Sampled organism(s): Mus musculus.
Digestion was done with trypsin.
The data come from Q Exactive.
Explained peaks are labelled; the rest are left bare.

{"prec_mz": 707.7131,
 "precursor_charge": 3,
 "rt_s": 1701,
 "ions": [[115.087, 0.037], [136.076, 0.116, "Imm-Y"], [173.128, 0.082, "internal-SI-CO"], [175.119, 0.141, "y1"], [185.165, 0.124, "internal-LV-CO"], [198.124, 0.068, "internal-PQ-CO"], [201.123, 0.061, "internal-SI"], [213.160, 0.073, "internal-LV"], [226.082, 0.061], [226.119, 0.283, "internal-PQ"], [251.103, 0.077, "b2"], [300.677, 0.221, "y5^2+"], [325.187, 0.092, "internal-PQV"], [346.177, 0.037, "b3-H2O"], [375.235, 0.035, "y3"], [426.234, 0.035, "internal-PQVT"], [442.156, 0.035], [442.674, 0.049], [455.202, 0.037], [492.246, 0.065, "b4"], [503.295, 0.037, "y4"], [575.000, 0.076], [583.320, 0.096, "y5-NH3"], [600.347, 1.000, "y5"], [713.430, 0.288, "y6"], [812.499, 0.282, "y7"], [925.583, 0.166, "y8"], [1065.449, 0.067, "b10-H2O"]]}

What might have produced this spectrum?
YSIQNTDSSSLLVIPQVTR
Estimated probability: 99%

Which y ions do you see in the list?
y1, y3, y4, y5, y6, y7 and y8.